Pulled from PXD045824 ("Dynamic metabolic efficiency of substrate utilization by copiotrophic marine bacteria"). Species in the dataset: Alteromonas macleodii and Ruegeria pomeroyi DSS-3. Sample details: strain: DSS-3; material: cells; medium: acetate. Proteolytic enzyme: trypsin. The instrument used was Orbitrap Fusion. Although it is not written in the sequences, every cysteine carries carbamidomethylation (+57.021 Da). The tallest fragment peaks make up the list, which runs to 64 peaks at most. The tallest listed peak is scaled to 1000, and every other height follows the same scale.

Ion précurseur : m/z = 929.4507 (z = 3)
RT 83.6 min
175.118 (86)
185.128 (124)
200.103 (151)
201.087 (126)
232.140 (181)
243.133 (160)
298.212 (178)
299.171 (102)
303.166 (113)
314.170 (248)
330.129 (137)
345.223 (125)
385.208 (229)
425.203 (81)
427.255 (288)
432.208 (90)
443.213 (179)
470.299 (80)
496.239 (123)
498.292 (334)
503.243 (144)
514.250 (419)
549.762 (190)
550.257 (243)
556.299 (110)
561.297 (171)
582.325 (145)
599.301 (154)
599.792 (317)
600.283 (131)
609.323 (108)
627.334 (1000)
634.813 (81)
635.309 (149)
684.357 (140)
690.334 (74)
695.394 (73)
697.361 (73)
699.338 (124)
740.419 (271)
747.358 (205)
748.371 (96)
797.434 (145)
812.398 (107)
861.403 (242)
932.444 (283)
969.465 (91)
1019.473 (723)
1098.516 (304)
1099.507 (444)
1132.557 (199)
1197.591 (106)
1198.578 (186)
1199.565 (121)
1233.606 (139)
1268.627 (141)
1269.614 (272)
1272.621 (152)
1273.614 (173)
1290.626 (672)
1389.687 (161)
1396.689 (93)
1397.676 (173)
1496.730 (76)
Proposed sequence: AASRPVN(deam)DSAEVAQVGTISANGESEIGR (fairly confident); AASRPVNDSAEVAQ(deam)VGTISANGESEIGR (doubtful)
Modifications: deamidation on N7; Calculated mass: 2785.3478 Da; Precursor mass error: -6.3 ppm; Matched intensity: 52%; Backbone bonds with an ion: 19 of 27; Protein: Chaperonin GroEL (groEL, Q5LV15); Taxon: Ruegeria pomeroyi; Order taken from the database: A1-V6, S9-E11, S24-E25
Fragment assignments, assuming the first: [(175.118, "y1"), (200.103, "internal-AQ"), (201.087, "internal-AE"), (232.140, "y2"), (243.133, "internal-EI"), (299.171, "internal-VAQ"), (330.129, "internal-VN(deam)D"), (345.223, "y3"), (550.257, "b11^2"), (561.297, "y5"), (582.325, "b6"), (599.792, "b12^2"), (635.309, "b13^2"), (690.334, "y6"), (697.361, "b7"), (699.338, "b14^2"), (747.358, "y7"), (812.398, "b8"), (861.403, "y8"), (932.444, "y9"), (1019.473, "y10"), (1099.507, "b11"), (1132.557, "y11"), (1198.578, "b12"), (1233.606, "y12"), (1269.614, "b13"), (1272.621, "y13-18"), (1273.614, "y13-17"), (1290.626, "y13"), (1389.687, "y14"), (1397.676, "b14"), (1496.730, "b15")]